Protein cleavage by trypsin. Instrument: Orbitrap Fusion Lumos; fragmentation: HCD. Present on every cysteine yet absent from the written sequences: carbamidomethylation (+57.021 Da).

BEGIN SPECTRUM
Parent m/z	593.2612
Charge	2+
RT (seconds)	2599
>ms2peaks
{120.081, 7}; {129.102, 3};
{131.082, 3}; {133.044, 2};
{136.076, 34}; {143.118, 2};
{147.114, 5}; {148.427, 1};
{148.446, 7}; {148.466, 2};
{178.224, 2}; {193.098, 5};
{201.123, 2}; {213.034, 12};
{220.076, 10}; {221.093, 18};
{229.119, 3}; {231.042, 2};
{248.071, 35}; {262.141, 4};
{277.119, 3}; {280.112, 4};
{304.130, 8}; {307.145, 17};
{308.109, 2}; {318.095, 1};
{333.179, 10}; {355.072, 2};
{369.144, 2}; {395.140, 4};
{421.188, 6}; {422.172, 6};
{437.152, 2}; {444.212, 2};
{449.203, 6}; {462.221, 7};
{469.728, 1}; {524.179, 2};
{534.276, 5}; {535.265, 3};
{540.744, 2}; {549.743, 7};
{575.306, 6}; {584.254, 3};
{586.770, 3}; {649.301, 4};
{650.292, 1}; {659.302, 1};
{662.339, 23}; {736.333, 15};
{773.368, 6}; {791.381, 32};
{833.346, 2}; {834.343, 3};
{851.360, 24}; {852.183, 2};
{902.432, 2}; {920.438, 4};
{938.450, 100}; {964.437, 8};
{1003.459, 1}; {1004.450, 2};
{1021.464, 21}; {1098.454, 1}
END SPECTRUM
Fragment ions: 120.081 -> immonium F; 129.102 -> y1-H2O; 133.044 -> immonium C(cam); 147.114 -> y1; 201.123 -> int SL; 220.076 -> a2; 248.071 -> b2; 262.141 -> y2; 277.119 -> int FE; 280.112 -> int CF-CO; 308.109 -> int CF; 333.179 -> y3; 395.140 -> b3; 437.152 -> int CFE; 444.212 -> y4-H2O; 462.221 -> y4; 469.728 -> y8^2+; 524.179 -> b4; 540.744 -> y9-H2O^2+; 549.743 -> y9^2+; 575.306 -> y5; 584.254 -> prec-H2O^2+; 662.339 -> y6; 773.368 -> y7-H2O; 791.381 -> y7; 920.438 -> y8-H2O; 938.450 -> y8
Best match: SCFESLEADK
Posterior probability: 99%
Not ruled out: -
Modifications: only the fixed ones
Calculated monoisotopic mass: 1184.5020 Da
Intensity explained: 55%
Backbone bonds with an ion: 9 of 9
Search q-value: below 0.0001
Precursor neutral mass: 1184.508 Da
Order not fixed by the main ion series: none